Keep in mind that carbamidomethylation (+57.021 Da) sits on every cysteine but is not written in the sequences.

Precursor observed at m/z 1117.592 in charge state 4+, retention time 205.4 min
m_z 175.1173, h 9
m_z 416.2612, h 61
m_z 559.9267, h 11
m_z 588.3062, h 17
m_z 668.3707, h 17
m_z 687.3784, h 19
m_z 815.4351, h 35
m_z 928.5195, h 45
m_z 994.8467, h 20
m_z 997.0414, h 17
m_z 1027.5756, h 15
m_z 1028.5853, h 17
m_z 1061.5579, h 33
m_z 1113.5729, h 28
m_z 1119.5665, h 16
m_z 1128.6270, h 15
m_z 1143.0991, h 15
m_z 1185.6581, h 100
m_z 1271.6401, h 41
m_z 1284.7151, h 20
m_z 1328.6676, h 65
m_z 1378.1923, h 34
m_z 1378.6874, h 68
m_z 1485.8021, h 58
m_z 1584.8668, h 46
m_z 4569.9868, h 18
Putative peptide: VSIRPDEISQIIRDQIEQYEQDVKVSNVGTVLQVGDGIAR
ID confidence: high
Lower-ranked matches: none in contention
PTMs: none | Explained intensity: 81% | Cleavages seen: 16 of 39 | Precursor neutral mass: 4466.339 Da
Ions assigned:
* 175.1173 = y1
* 416.2612 = y4
* 588.3062 = y6
* 687.3784 = y7
* 815.4351 = y8
* 928.5195 = y9
* 1027.5756 = y10
* 1128.6270 = y11
* 1185.6581 = y12
* 1284.7151 = y13
* 1485.8021 = y15
* 1584.8668 = y16
* 668.3707 = b6
* 997.0414 = b17²⁺
* 1328.6676 = b22²⁺
* 1378.1923 = b23²⁺
* 994.8467 = b25³⁺
* 1028.5853 = y10 isotope
* 1378.6874 = b23²⁺ isotope

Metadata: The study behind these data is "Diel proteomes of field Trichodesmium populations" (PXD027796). Conditions of this sample: organism: Trichodesmium; material: colonies of mixed morphology; setting: open ocean surface, subtropical Atlantic; extract: SDS protein extract, tryptic digest. Digestion protease: trypsin. Data were collected on Q Exactive HF.